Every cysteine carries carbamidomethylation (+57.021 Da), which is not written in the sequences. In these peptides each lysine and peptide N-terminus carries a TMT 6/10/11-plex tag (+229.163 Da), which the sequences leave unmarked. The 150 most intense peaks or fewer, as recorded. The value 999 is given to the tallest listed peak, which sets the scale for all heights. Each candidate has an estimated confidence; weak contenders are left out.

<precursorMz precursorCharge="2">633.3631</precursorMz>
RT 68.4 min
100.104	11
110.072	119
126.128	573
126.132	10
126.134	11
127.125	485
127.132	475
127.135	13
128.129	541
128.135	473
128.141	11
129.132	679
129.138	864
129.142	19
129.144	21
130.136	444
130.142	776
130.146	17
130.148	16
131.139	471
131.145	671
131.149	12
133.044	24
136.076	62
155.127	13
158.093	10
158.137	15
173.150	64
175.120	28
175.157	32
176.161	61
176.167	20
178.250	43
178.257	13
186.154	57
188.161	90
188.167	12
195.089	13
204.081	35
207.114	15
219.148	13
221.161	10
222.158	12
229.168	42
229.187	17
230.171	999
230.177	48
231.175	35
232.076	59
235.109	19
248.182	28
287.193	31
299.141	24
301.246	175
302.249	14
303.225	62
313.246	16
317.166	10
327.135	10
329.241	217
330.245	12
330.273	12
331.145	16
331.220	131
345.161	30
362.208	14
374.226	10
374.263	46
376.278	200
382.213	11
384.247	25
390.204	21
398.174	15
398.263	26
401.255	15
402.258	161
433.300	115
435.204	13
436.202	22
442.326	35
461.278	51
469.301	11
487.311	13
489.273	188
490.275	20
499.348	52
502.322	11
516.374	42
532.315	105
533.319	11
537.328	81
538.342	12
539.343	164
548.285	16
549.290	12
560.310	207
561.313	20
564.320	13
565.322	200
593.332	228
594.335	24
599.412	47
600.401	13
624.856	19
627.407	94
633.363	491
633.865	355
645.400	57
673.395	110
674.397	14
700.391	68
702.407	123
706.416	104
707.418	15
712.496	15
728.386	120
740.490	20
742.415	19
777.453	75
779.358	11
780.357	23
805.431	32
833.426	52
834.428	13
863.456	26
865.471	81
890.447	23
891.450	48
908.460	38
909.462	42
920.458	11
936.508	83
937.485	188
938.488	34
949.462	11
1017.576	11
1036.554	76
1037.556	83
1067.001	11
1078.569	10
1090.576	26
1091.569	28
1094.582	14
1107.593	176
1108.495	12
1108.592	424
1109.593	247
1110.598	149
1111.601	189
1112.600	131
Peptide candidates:
1. VCAICGK (99%)
Modifications: only the fixed ones; Molecular formula: C48[13C]8H98N12[15N]2O14S2; Mass error: +6.2 ppm; Intensity explained: 70%; Protein: Large ribosomal subunit protein bL28 (rpmB, B8FS67); Position in protein: 4-10; Neutral mass: 1264.712 Da
Peak labels: y1 376.278, y2 433.300, y3 593.332, y4 706.416, y5 777.453, y6 937.485, b1 329.241, b2 489.273, b3 560.310, b4 673.395, b5 833.426, b6 890.447, y6-NH3 920.458, a1 301.246, a2 461.278, a3 532.315, a4 645.400, a5 805.431, prec-NH3++ 624.856, prec++ 633.363, internal-ICG 331.145, internal-CAI 345.161, imm. C(cam) 133.044, intact tag 230.171, tag reporter 126.128, tag reporter 126.132, tag reporter 126.134, tag reporter 127.125, tag reporter 127.132, tag reporter 127.135, tag reporter 128.129, tag reporter 128.135, tag reporter 128.141, tag reporter 129.132, tag reporter 129.138, tag reporter 129.142, tag reporter 129.144, tag reporter 130.136, tag reporter 130.142, tag reporter 130.146, tag reporter 130.148, tag reporter 131.139, tag reporter 131.145, tag reporter 131.149, intact tag M+1 231.175, a1 M+1 302.249, b1 M+1 330.245, b2 M+1 490.275, a3 M+1 533.319, b3 M+1 561.313, y3 M+1 594.335, prec++ M+1 633.865, b4 M+1 674.397, y4 M+1 707.418, b5 M+1 834.428, y6 M+1 938.488

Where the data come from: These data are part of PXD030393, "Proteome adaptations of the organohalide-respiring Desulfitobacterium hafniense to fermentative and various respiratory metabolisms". The sample was obtained from Desulfitobacterium hafniense DCB-2. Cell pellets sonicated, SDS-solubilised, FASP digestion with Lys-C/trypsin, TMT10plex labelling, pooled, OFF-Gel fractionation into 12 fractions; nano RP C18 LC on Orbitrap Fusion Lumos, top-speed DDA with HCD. Experimental condition: strain: DCB-2; material: cells; extract: OFF-Gel peptide fraction; fraction: 12. The protease here was trypsin. Instrument = Orbitrap Fusion Lumos; fragmentation = HCD.